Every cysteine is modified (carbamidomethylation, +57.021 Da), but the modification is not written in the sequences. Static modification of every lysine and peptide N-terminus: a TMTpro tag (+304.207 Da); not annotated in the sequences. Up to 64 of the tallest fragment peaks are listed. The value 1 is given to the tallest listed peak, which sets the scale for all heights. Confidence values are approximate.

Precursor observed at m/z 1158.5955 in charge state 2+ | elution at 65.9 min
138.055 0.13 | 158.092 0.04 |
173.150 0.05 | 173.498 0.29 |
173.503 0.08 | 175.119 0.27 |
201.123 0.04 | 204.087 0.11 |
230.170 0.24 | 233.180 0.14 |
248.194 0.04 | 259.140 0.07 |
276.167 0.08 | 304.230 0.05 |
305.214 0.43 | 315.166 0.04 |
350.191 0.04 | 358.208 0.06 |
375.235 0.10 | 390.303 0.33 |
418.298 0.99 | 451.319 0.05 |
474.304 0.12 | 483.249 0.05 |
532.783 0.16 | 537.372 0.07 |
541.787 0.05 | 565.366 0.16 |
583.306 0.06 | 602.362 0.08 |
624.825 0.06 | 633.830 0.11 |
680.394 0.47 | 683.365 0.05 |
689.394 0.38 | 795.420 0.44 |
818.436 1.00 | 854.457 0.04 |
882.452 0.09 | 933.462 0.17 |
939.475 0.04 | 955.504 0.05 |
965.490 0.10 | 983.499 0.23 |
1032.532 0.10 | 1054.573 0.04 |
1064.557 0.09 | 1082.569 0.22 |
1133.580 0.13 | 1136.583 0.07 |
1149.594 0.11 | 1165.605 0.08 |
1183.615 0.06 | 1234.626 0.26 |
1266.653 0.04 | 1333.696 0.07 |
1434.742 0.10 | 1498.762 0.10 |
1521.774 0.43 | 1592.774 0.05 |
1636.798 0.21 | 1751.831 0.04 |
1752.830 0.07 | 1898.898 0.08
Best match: LFDDSTVTTVDESQVVTR (confidence 0.99)
PTMs: only the fixed ones
Elemental formula: C93[13C]7H163N23[15N]2O37
Mass error: -2.3 ppm
Cleavages seen: 17 of 17
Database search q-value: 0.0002
Source protein: Ubiquitin carboxyl-terminal hydrolase 19 (Usp19, Q6J1Y9)
Location: 1226-1243
Organism: Rattus norvegicus
Observed mass: 2315.176 Da
Stretches of unproven order: none
Peak assignments:
- y1, 175.119
- y2, 276.167
- y3, 375.235
- y4, 474.304
- y5, 602.362
- y6, 689.394
- y7, 818.436
- y8, 933.462
- y9, 1032.532
- y10, 1133.580
- y11, 1234.626
- y12, 1333.696
- y13, 1434.742
- y14, 1521.774
- y15, 1636.798
- y16, 1751.831
- y17, 1898.898
- b1, 418.298
- b2, 565.366
- b3, 680.394
- b4, 795.420
- b5, 882.452
- b6, 983.499
- b7, 1082.569
- b8, 1183.615
- b11, 1498.762
- y1-NH3, 158.092
- y2-NH3, 259.140
- y3-NH3, 358.208
- b6-H2O, 965.490
- b7-H2O, 1064.557
- b8-H2O, 1165.605
- b9-H2O, 1266.653
- a1, 390.303
- a2, 537.372
- a5, 854.457
- a6, 955.504
- a7, 1054.573
- parent-H2O^2, 1149.594
- int(TV), 201.123
- int(SQV), 315.166
- cleaved tag, 305.214
- y16 iso1, 1752.830

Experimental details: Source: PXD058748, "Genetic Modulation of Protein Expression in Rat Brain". The sample was sourced from Rattus norvegicus. Sample conditions: material: whole brain. Enzyme: trypsin. Acquisition: HCD on Orbitrap Fusion.